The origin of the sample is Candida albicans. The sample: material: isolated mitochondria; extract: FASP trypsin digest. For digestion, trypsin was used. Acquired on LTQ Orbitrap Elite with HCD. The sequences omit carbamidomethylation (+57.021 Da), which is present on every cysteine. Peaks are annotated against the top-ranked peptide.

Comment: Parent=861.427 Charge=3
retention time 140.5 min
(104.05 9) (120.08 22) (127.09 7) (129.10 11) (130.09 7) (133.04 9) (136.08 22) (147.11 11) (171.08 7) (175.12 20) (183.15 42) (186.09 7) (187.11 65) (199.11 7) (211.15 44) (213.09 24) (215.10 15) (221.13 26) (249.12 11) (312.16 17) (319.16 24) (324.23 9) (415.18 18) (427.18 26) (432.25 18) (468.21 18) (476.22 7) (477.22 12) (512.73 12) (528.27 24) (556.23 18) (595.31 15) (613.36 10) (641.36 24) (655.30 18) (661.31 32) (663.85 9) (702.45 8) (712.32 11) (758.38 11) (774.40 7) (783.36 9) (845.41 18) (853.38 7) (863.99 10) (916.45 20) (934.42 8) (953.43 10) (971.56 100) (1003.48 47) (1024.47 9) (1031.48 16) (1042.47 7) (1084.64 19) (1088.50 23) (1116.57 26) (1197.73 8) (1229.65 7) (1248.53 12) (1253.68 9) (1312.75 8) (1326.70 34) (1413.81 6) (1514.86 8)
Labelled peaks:
- y1-H2O, 129.10
- y1-NH3, 130.09
- imm. Y, 136.08
- y1, 147.11
- a2, 187.11
- b2, 215.10
- b3, 312.16
- y3, 319.16
- int PLL, 324.23
- b4, 427.18
- y4, 432.25
- int PDVDE, 556.23
- y5, 595.31
- int PDVDEV, 655.30
- y12++, 663.85
- y6, 758.38
- y7, 845.41
- y8, 916.45
- y9, 1003.48
- y10, 1116.57
- y11, 1229.65
- y12, 1326.70
Best hit: DVPDVDEVGATSAPLLSASYYIGDK
Est. probability: 0.99
Monoisotopic mass: 2581.2435 Da | Matched intensity: 39% | Cleavages seen: 14 of 24 | Organism: Candida albicans | Observed mass: 2581.259 Da | Order taken from the database: D1-V2, V5-A13, G23-D24